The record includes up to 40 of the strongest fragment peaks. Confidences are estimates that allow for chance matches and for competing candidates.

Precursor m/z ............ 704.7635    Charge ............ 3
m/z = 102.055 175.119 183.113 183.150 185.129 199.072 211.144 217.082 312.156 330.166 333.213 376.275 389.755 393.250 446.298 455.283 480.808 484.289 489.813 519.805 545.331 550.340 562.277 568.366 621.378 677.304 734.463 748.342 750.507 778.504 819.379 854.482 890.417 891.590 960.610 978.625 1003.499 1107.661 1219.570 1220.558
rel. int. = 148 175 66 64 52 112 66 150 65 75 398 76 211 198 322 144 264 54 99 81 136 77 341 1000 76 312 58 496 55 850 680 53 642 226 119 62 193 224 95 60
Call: (tmt)-ILDPEGLALGAVIASSK(tmt) (fairly high)
Chemical formula: C90[13C]8H168N20[15N]2O28
Theoretical neutral mass: 2111.2608 Da
Mass error: +3.7 ppm
Share of listed intensity explained: 6%
Backbone bonds with an ion: 5 of 16
Order not shown by the fragments: I1-G6, L7-V12
Marked peaks:
* 102.055 = immonium E
* 376.275 = y1
* 550.340 = y3
* 621.378 = y4
* 734.463 = y5
* 854.482 = b6

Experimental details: The sample originates from Rattus norvegicus. Recorded for this sample: material: adenohypophysis; multiplexed conditions: negative control and GnRH (gonadorelin) treated. Proteins were proteolysed with trypsin. Instrument: Q Exactive HF; fragmentation: HCD.